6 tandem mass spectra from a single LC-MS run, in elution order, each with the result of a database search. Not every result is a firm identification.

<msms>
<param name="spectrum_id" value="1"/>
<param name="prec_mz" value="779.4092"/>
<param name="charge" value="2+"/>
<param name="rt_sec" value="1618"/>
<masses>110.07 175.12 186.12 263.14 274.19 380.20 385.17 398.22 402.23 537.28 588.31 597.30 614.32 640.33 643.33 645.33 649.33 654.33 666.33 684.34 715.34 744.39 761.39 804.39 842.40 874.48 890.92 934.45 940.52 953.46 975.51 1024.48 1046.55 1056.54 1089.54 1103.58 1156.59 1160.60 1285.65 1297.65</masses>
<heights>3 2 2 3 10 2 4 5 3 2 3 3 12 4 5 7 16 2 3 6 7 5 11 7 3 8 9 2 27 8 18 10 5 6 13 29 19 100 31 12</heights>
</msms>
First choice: TAVPVLGDAREDWK via the M+1 peak [very low]
Assignments: 643.33 y(11)²⁺ | 684.34 y(12)-NH3²⁺ | 804.39 y(6) | 1089.54 y(9) | 1285.65 y(11)

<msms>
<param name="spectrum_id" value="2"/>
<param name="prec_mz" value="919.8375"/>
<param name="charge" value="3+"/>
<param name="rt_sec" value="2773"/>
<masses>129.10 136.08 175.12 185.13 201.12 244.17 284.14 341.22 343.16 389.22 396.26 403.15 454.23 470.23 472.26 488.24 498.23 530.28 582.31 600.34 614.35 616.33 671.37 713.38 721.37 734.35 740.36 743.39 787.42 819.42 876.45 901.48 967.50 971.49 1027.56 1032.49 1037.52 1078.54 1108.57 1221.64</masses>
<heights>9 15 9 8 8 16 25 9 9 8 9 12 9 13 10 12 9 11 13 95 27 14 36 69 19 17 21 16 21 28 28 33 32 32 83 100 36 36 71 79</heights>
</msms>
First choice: LAVGMPFKDVATSDAILLDKAPGIADK via the M+1 peak [low]
Assignments: 129.10 y(1)-H2O | 185.13 b(2) | 341.22 b(4) | 454.23 internal PGIAD | 472.26 b(5) | 600.34 y(6) | 671.37 y(7) | 1027.56 y(10)

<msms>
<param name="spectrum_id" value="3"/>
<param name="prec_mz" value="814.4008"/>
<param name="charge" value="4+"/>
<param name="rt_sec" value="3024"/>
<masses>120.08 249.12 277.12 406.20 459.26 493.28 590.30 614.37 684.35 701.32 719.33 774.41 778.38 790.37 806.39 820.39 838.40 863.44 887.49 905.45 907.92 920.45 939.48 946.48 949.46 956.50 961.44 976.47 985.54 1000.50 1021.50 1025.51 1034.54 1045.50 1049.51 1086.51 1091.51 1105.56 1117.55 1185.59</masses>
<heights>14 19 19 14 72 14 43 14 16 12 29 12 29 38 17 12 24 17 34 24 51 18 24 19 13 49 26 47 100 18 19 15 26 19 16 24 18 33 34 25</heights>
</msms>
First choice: FELNKPLNPNFFLSHSLFM(+15.99)GNAEMPTGGK via the M+1 peak [moderate]; FELNKPLNPN(+0.98)FFLSHSLFM(+15.99)GNAEMPTGGK [very low]
Either deamidation, or the instrument picked a heavier isotope.
Assignments (top candidate): 120.08 imm F | 249.12 a(2) | 277.12 b(2) | 459.26 y(5) | 590.30 y(6) | 701.32 y(7)-H2O | 719.33 y(7) | 790.37 y(8) | 939.48 b(8)-NH3 | 956.50 b(8) | 961.44 y(10)

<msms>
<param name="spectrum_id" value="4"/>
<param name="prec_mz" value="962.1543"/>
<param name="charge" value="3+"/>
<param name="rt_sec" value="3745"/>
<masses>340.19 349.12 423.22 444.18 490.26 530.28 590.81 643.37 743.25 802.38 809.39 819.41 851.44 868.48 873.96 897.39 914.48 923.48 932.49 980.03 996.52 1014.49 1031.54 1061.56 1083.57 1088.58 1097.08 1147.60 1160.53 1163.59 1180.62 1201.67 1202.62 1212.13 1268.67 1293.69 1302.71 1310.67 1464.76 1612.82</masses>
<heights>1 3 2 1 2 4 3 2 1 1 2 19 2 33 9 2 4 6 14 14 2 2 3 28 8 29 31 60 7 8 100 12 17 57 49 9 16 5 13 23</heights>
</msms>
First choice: no reliable match

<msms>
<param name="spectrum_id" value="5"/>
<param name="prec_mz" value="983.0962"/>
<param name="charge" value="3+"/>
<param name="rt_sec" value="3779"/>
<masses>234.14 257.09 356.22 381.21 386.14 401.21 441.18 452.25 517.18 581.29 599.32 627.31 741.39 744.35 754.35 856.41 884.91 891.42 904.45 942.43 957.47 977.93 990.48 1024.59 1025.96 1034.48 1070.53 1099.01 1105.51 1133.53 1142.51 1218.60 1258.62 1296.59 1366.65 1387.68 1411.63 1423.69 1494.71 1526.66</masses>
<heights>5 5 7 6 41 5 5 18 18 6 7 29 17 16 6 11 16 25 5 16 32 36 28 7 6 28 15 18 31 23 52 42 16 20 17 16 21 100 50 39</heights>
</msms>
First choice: C(+39.99)LEMFSEIADNKDDYNKFYEAFSK [moderate]
Assignments: 234.14 y(2) | 257.09 b(2) | 381.21 y(3) | 386.14 b(3) | 452.25 y(4) | 517.18 b(4) | 581.29 y(5) | 744.35 y(6) | 884.91 y(14)²⁺ | 891.42 y(7) | 942.43 y(15)²⁺ | 977.93 y(16)²⁺ | 1025.96 y(17)-NH3²⁺ | 1034.48 y(17)²⁺ | 1099.01 y(18)²⁺ | 1133.53 y(19)-H2O²⁺ | 1142.51 y(19)²⁺ | 1411.63 y(11) | 1526.66 y(12)

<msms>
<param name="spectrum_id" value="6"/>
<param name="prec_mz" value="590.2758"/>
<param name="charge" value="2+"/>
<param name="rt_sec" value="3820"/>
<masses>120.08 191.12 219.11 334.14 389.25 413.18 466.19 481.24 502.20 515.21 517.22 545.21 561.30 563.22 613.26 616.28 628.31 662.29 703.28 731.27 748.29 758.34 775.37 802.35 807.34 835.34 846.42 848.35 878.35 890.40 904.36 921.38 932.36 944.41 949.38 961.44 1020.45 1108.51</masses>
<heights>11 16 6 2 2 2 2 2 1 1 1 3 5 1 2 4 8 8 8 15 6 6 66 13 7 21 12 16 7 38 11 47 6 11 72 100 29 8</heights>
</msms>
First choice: none found

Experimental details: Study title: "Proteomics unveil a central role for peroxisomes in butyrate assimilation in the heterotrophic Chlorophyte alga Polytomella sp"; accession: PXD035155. Taxonomy: Polytomella sp. SAG 198.80. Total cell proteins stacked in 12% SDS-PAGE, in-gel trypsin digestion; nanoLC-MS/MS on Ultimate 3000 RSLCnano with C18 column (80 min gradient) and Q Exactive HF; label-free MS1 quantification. Conditions of this sample: strain: SAG 198.80; material: cells; medium: HBP medium with butyrate (1 gC/L); time: exponential growth phase. Protease used: trypsin. The instrument used was Q Exactive HF.